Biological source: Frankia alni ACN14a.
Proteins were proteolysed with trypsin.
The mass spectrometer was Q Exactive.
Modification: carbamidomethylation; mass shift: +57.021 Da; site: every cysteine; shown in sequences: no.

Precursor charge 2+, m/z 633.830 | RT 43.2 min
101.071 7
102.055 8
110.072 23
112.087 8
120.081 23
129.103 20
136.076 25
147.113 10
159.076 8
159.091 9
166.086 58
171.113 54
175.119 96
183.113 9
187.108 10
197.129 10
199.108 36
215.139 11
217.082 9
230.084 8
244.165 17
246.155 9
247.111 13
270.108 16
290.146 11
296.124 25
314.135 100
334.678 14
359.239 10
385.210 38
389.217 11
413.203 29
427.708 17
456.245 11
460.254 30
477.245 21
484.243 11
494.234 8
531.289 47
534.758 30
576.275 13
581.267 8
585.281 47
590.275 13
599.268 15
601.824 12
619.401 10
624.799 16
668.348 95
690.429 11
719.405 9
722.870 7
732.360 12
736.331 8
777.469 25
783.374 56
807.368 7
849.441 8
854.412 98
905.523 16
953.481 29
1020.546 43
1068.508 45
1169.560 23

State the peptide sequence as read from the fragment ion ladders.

The precursor m/z of 633.830 at charge 2+ translates to a neutral mass of 1265.645 Da.

y series, read from the C-terminus, starting from water plus a proton (19.018):
y1 175.119: +156.101 = R
y2 246.155: +71.036 = A
y3 359.239: +113.084 = L/I
y5 619.401: +260.162 = possibly F + L/I
y6 690.429: +71.028 = A
y7 777.469: +87.040 = S
y8 905.523: +128.054 = Q
y9 1020.546: +115.023 = D
MH+ exceeds the last y ion by 246.11, corresponding to possibly M(+15.99) + V

These singly charged ions give only part of the sequence: [246.11]DQSA[260.162]LAR. L stands for leucine or isoleucine, which have the same mass.

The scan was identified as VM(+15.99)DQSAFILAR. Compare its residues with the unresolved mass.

VM(+15.99) weighs 246.104, for the gap of 246.11.
FI weighs 260.152, for the gap of 260.162.
The whole peptide comes to 1265.644 Da, against 1265.645 measured.

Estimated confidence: 0.99
Peak annotations:
101.07	imm. Q
112.09	imm. R-NH3
120.08	imm. F
175.12	y1
183.11	b2-CH4SO
246.16	y2
247.11	b2
359.24	y3
619.40	y5
690.43	y6
777.47	y7
905.52	y8
1020.55	y9